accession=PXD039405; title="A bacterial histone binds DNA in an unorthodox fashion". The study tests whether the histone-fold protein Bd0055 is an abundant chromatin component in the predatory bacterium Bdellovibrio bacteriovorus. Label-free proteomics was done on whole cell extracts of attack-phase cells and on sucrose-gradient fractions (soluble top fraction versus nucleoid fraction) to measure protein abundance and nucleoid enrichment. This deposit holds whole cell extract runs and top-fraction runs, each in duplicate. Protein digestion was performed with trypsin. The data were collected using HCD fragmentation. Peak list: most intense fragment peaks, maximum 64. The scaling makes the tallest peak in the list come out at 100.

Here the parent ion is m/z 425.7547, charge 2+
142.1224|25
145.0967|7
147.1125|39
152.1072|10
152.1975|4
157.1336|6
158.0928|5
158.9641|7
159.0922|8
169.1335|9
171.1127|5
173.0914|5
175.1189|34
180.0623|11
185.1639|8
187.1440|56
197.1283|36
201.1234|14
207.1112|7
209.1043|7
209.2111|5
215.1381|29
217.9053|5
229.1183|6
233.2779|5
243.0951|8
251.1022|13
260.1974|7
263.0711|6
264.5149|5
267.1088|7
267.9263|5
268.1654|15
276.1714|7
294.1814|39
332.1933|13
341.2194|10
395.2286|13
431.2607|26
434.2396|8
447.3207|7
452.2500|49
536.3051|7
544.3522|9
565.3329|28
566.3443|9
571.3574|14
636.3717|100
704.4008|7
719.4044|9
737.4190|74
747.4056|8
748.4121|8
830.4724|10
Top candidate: LTAIGTFK (confidence 99%)
Modifications: none
Chemical formula: C40H67N9O11
Protein: tRNA (N6-threonylcarbamoyladenosine(37)-N6)-methyltransferase TrmO (B9G79_10325, A0A1Z3N8Y6)
Protein positions: 7-14
Measured neutral mass: 849.495 Da
Residues whose order the peaks leave open: none
Ion assignments: 145.0967 internal-TA-CO; 147.1125 y1; 171.1127 internal-IG; 173.0914 internal-TA; 187.1440 a2; 197.1283 b2-H2O; 215.1381 b2; 268.1654 b3-H2O; 276.1714 y2-H2O; 294.1814 y2; 395.2286 y3; 434.2396 y4-H2O; 452.2500 y4; 565.3329 y5; 636.3717 y6; 704.4008 b7; 719.4044 y7-H2O; 737.4190 y7